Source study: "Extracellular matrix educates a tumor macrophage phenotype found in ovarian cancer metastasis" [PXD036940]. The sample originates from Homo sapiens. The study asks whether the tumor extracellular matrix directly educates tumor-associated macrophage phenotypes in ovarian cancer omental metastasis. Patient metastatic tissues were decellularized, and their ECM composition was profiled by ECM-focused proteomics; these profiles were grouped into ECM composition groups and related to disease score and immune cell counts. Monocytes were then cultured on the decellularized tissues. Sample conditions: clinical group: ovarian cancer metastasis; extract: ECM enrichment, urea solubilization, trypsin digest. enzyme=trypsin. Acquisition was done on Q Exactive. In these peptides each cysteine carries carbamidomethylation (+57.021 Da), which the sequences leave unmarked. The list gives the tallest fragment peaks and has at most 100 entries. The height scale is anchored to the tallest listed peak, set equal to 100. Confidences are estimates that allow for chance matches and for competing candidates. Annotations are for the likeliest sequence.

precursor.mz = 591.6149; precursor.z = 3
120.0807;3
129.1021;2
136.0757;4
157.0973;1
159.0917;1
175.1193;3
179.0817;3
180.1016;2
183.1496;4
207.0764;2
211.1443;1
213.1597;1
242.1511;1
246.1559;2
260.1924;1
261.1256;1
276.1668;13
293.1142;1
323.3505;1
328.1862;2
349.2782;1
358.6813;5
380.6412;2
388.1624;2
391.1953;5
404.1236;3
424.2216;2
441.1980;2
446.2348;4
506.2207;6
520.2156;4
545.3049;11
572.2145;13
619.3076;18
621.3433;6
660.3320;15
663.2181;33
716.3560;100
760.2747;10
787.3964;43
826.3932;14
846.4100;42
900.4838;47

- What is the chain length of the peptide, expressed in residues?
  Number of residues: 15.

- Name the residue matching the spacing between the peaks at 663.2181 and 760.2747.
  The peaks are 97.0566 apart, matching proline (P) with residue mass 97.0528.

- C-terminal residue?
  Arginine (R).

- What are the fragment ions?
  * 716.3560 = y6
* 900.4838 = y8
* 787.3964 = y7
* 663.2181 = b5
* 619.3076 = y5
* 276.1668 = y2
* 760.2747 = b6
* 506.2207 = y4
* 391.1953 = y3
* 358.6813 = y6^2
* 183.1496 = int(PL-CO)
* 404.1236 = int(CQD)
* 175.1193 = y1
* 441.1980 = int(PLN[Deamidated]D)
* 388.1624 = b3
* 211.1443 = int(PL)

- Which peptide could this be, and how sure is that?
  VCQDCPLLAPLN[Deamidated]DTR
Confidence: very high, 99%

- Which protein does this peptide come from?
  Alpha-2-HS-glycoprotein (AHSG, P02765), residues 145 to 159.